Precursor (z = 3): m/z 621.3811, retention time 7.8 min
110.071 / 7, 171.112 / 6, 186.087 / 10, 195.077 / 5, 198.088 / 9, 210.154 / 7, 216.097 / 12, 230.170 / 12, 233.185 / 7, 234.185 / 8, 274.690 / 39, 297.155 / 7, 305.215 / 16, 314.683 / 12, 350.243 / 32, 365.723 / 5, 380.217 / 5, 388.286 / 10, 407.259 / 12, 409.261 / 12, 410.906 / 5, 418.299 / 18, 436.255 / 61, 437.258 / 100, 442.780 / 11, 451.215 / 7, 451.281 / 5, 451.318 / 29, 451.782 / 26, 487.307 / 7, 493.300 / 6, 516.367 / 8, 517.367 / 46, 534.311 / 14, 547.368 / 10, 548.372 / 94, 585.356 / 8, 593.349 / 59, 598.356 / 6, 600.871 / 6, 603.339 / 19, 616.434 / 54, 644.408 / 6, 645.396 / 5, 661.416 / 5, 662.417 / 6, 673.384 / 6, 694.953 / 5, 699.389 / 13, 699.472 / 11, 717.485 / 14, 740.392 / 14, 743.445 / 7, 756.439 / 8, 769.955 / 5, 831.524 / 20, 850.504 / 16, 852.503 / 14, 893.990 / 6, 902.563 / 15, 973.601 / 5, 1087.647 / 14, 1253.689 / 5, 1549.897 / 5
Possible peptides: {"[+304.2071]-LVVTNAAGGLNPK[+304.2071]": "secure, 99%"}
Theoretical neutral mass: 1861.1282 Da
Share of listed intensity explained: 39%
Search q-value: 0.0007
Protein: Purine nucleoside phosphorylase (PNP, P00491)
Organism: Homo sapiens
Residues the ladder does not order: none
Annotated peaks: 186.09 internal AGG; 274.69 y2(2+); 305.22 intact tag; 418.30 b1; 451.32 y1; 517.37 b2; 548.37 y2; 616.43 b3; 644.41 y3-H2O; 645.40 y3-NH3; 662.42 y3; 673.38 y11(2+); 699.47 b4-H2O; 717.49 b4; 831.52 b5; 902.56 b6; 973.60 b7; 1087.65 b9

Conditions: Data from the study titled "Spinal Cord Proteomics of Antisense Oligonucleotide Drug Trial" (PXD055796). The origin of the sample is Homo sapiens. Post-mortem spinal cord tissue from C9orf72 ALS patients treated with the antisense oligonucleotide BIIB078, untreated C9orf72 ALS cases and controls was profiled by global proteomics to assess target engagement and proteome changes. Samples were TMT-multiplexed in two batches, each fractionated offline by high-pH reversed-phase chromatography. Sample conditions: run type: fraction series; material: spinal cord tissue; extract: high-pH reversed-phase peptide fraction; fraction: 28. Digested with trypsin. Mass spectrometer: Orbitrap Astral. Fragmentation method: HCD.